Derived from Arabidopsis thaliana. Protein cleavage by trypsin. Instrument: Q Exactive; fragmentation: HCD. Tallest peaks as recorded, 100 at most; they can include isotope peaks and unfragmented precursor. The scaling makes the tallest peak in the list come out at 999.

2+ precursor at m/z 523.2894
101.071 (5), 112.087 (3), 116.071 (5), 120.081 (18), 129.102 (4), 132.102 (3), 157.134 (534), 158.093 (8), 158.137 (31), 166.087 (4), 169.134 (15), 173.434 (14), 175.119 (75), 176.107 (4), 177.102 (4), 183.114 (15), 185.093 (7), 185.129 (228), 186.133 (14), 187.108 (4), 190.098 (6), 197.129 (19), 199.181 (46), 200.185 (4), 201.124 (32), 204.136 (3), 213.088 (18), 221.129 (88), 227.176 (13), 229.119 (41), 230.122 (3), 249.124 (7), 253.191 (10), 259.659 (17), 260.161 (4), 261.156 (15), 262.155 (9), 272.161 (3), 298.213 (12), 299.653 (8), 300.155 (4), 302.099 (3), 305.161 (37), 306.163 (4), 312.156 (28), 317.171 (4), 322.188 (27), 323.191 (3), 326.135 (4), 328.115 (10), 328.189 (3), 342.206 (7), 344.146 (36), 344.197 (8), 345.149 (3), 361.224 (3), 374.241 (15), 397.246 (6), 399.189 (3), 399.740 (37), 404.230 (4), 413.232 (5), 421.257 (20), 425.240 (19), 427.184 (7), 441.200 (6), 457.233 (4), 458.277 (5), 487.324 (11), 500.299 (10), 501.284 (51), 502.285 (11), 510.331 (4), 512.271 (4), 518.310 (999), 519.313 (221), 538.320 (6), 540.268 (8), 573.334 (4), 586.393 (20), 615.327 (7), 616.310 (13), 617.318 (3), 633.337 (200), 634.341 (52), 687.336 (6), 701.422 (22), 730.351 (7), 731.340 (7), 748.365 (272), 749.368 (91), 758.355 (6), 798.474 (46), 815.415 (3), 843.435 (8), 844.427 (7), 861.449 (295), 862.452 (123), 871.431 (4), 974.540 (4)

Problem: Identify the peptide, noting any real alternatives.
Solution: {"ALLDDPVFR": "secure"}

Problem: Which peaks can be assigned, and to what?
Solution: R-17 immonium 112.087 | F immonium 120.081 | a2 157.134 | y1-17 158.093 | a2 iso1 158.137 | int(PV-28) 169.134 | y1 175.119 | int(DP-28) 185.093 | b2 185.129 | b2 iso1 186.133 | int(PV) 197.129 | int(LL-28) 199.181 | int(LL-28) iso1 200.185 | int(LD-28) 201.124 | int(DP) 213.088 | int(LL) 227.176 | int(LD) 229.119 | int(LD) iso1 230.122 | y4^2 259.659 | y4^2 iso1 260.161 | b3 298.213 | y2-17 305.161 | y2-17 iso1 306.163 | int(DPV) 312.156 | y5^2 317.171 | y2 322.188 | y2 iso1 323.191 | int(DDP) 328.115 | int(LLD) 342.206 | int(LDD) 344.146 | int(PVF) 344.197 | int(LDD) iso1 345.149 | y3-17 404.230 | y3 421.257 | int(DDPV) 427.184 | int(LDDP) 441.200 | int(LLDD) 457.233 | y4-18 500.299 | y4-17 501.284 | y4-17 iso1 502.285 | y4 518.310 | y4 iso1 519.313 | y5-18 615.327 | y5-17 616.310 | y5-17 iso1 617.318 | y5 633.337 | y5 iso1 634.341 | y6-18 730.351 | y6-17 731.340 | y6 748.365 | y6 iso1 749.368 | y7-18 843.435 | y7-17 844.427 | y7 861.449 | y7 iso1 862.452 | y8 974.540

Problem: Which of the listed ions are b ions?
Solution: b2 and b3.

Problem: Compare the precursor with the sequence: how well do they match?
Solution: Since the calculated m/z is 523.2875, the error works out to +3.7 ppm.

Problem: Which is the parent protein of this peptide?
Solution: L-ascorbate peroxidase 1, cytosolic (APX1, Q05431), residues 210 to 218 (other genes whose proteins hold it: 1).